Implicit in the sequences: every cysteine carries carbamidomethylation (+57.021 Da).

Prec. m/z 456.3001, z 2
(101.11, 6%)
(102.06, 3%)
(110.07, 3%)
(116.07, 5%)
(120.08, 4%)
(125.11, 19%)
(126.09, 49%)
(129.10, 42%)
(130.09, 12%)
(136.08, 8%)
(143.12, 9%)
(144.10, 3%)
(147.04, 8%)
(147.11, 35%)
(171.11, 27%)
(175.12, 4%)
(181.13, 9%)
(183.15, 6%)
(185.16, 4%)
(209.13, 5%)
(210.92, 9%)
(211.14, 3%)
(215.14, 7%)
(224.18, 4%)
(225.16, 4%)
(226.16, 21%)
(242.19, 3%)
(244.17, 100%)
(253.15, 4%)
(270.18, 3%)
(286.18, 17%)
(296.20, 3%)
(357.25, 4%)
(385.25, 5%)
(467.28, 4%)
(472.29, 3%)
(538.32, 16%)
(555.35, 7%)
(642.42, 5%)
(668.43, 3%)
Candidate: [+42.0106]-KVTLAIPK
Probability: 90%
Mods: acetylation on the N-terminus; Calculated mass: 910.5852 Da; Matched intensity: 70%; Source protein: Trigger factor (tig, Q0KBK5); Residues: 14-21; Protein's organism: Cupriavidus necator; Measured neutral mass: 910.586 Da; Order taken from the database: T3-A5
Assigned peaks: 101.11 = imm K, 129.10 = y1-H2O, 130.09 = y1-NH3, 143.12 = a1, 147.11 = y1, 171.11 = b1, 183.15 = IP-CO internal, 211.14 = IP internal, 215.14 = TL internal, 226.16 = y2-H2O, 242.19 = a2, 244.17 = y2, 253.15 = b2-NH3, 270.18 = b2, 286.18 = TLA internal, 357.25 = y3, 385.25 = VTLA internal, 467.28 = b4-NH3, 538.32 = b5-NH3, 555.35 = b5, 642.42 = y6, 668.43 = b6

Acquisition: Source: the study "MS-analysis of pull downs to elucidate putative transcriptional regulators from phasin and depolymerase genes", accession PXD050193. Origin (species): Cupriavidus necator H16. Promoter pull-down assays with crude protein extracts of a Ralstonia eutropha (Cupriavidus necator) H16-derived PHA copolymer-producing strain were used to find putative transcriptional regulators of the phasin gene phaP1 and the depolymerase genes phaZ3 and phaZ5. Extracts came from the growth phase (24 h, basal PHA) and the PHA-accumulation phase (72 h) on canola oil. Recorded for this sample: strain: Re2058/pCB113 (derived from H16); material: promoter pull-down eluate from crude protein extract; medium: mineral salts medium with canola oil and urea; treatment: promoter DNA pull-down. The digest was prepared with trypsin. MS used: Q Exactive HF. The software merged each recognised isotope cluster into one peak at charge 1.